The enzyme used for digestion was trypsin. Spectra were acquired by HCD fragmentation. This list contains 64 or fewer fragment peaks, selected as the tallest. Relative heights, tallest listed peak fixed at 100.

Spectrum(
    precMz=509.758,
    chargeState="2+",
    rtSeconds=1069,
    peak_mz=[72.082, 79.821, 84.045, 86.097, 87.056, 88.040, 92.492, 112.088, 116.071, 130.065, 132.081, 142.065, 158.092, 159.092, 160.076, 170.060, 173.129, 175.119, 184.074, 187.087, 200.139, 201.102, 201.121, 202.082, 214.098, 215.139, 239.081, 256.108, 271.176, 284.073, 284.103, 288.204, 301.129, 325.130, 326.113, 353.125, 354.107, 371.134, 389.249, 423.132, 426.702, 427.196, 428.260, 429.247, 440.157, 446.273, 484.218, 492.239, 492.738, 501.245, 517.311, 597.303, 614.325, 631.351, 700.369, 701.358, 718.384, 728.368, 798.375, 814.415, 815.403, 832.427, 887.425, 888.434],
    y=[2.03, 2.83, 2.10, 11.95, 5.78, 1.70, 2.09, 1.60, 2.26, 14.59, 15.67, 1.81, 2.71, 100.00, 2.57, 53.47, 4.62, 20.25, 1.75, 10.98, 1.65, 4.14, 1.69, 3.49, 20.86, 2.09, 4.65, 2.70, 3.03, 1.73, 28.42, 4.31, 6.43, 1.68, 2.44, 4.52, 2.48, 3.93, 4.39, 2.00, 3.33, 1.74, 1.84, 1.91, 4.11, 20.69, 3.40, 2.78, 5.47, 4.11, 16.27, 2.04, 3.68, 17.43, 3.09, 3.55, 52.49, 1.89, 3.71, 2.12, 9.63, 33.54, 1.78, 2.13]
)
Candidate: WNSNAGTIR - 99%
Elemental formula: C43H67N15O14; Matched intensity: 65%; Bonds covered: 8 of 8
Peak labels: 86.10: immonium L/I, 87.06: immonium N, 112.09: immonium R-NH3, 158.09: y(1)-NH3, 159.09: immonium W, 175.12: y(1), 202.08: int. NS, 215.14: int. TI, 271.18: y(2)-NH3, 284.10: b(2)-NH3, 288.20: y(2), 301.13: b(2), 371.13: b(3)-NH3, 389.25: y(3), 428.26: y(4)-H2O, 429.25: y(4)-NH3, 446.27: y(4), 501.25: p-NH3(2+), 517.31: y(5), 614.33: y(6)-NH3, 631.35: y(6), 700.37: y(7)-H2O, 701.36: y(7)-NH3, 718.38: y(7), 814.42: y(8)-H2O, 815.40: y(8)-NH3, 832.43: y(8)